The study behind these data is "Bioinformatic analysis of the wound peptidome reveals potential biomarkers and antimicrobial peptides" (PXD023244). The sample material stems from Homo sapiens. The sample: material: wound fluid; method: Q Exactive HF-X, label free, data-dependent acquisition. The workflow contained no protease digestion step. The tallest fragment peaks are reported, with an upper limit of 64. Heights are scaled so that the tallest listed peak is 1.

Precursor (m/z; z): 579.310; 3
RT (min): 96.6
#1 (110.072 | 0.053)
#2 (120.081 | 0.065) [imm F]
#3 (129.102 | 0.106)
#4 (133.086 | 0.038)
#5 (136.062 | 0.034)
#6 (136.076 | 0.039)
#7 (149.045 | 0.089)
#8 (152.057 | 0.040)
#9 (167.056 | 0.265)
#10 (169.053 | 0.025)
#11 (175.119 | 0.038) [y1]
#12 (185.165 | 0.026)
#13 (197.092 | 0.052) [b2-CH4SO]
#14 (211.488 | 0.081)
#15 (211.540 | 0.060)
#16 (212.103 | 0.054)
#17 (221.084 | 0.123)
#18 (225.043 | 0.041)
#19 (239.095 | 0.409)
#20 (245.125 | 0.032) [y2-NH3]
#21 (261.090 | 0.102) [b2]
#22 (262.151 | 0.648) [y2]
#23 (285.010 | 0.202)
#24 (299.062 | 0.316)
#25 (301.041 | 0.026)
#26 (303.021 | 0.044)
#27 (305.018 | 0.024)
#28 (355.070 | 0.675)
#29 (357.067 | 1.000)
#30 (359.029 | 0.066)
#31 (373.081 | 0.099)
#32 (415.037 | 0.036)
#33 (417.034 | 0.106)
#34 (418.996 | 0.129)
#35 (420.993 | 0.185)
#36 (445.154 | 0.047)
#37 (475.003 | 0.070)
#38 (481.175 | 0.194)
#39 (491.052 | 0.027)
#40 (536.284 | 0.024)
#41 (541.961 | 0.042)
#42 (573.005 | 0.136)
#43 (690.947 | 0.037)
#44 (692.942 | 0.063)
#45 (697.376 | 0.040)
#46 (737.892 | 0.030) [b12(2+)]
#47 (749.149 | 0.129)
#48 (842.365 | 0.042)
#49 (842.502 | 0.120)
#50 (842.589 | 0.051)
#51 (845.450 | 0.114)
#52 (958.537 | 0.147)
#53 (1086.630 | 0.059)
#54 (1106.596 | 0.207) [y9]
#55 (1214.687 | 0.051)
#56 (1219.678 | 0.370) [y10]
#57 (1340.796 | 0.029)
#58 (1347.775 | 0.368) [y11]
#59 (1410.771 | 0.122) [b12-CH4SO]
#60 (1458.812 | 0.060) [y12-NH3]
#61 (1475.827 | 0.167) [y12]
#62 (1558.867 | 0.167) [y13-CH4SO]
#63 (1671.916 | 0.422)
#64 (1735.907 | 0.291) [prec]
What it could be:
1. (ac)-AM(ox)QKIFAREILDSR 90%
Modifications: acetylation on the N-terminus and oxidation on M2
Monoisotopic mass: 1734.9087 Da
Cleavages seen: 6 of 13
Taxon: Homo sapiens
Neutral mass: 1734.908 Da